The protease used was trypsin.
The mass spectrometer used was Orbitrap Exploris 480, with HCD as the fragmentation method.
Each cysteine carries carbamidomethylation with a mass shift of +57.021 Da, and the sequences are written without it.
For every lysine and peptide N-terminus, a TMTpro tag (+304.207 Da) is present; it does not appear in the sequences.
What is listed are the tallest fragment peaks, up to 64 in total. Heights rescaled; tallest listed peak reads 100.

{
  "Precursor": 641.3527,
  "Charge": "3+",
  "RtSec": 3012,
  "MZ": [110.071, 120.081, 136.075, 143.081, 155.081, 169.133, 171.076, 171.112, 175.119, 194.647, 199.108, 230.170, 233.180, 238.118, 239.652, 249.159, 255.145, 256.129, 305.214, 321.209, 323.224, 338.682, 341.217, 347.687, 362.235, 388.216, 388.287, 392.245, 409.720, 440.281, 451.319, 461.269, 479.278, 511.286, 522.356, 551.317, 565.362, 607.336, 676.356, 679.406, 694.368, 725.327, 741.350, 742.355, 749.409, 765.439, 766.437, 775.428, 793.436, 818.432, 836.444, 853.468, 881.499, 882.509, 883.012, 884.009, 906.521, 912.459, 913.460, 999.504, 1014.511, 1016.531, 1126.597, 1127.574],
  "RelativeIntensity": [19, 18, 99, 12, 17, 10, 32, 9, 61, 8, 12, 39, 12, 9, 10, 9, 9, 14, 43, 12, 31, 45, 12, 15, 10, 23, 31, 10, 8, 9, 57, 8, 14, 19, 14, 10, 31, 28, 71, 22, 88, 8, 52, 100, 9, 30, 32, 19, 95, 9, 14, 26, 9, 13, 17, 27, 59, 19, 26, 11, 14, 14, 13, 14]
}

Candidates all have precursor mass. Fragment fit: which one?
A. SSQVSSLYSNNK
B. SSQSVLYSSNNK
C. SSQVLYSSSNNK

SSQSVLYSSNNK (B). The number of matched b and y ions is 8 for A, 12 for B and 8 for C.

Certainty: 99%
Peak identities: imm(Y) 136.075, tag ion 305.214, b1+ 392.245, y1+ 451.319, b2-H2O+ 461.269, b2+ 479.278, y2+ 565.362, b3+ 607.336, b4-H2O+ 676.356, y3+ 679.406, b4+ 694.368, y4-NH3+ 749.409, a5+ 765.439, y4+ 766.437, b5-H2O+ 775.428, b5+ 793.436, y5-NH3+ 836.444, y5+ 853.468, b6+ 906.521, y6-NH3+ 999.504, y6+ 1016.531